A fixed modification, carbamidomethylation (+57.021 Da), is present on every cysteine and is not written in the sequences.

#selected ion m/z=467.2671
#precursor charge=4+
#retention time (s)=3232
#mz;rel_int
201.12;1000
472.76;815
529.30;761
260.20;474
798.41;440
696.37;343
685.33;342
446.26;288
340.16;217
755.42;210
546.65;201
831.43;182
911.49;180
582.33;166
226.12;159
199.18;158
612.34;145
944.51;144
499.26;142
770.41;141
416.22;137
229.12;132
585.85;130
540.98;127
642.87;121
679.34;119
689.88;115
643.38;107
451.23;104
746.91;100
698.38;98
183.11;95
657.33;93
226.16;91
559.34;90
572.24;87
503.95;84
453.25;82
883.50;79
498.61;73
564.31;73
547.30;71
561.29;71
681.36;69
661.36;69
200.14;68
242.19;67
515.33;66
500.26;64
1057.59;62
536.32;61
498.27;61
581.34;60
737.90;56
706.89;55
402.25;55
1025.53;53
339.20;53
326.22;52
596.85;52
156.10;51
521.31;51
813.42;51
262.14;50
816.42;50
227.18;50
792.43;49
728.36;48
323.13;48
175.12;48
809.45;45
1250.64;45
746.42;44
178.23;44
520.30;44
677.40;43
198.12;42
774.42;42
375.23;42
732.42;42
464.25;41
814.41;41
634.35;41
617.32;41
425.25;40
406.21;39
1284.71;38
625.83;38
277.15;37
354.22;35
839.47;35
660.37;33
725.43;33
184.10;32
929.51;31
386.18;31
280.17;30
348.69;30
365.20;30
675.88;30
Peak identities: 260.20 y2, 446.26 y4, 561.29 y5, 831.43 y7, 416.22 y7++, 944.51 y8, 472.76 y8++, 1057.59 y9, 529.30 y9++, 585.85 y10++, 642.87 y11++, 706.89 y12++, 755.42 y13++, 503.95 y13+++, 546.65 y14+++, 229.12 b2, 582.33 b5, 696.37 b6, 348.69 b6++, 809.45 b7, 242.19 y2-H2O, 813.42 y7-H2O, 814.41 y7-NH3, 464.25 y8-NH3++, 520.30 y9-H2O++, 634.35 y11-NH3++, 698.38 y12-NH3++, 746.42 y13-H2O++, 746.91 y13-NH3++, 339.20 b3-H2O, 564.31 b5-H2O, 679.34 b6-NH3, 792.43 b7-NH3, 201.12 a2, 198.12 int(PQ-CO), 199.18 int(LL-CO), 226.12 int(PQ), 226.16 int(KP), 227.18 int(LL), 340.16 int(PQN), 354.22 int(KPQ), 386.18 int(NRN[+0.9840]), 453.25 int(PQNL), 499.26 int(INRN[+0.9840])
Sequence: DLKPQNLLINRN[+0.9840]GELK (prob. 0.98)
Mods: deamidation on N12 | Molecular formula: C81H140N24O26 | Monoisotopic mass: 1865.0371 Da | Cleavages seen: 11 of 15 | Source protein: Cyclin-dependent kinase 5 (Cdk5, P49615) | Residues: 126-141 | Protein's organism: Mus musculus | Measured neutral mass: 1865.039 Da | Order not shown by the fragments: D1-L2, N10-R11, G13-E14, L15-K16

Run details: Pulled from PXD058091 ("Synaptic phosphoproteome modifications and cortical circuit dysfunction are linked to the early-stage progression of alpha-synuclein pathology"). Derived from Mus musculus. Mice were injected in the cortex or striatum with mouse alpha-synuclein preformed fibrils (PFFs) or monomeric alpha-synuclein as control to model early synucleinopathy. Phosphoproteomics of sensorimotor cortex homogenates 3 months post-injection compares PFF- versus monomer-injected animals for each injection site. Sample conditions: strain: C57; material: sensorimotor cortex homogenate; treatment: alpha-synuclein preformed fibrils; time: 3 months post-injection; extract: phosphopeptide enrichment (PolyMAC). Digestion: trypsin. MS instrument: Orbitrap Fusion Lumos | fragmentation: HCD.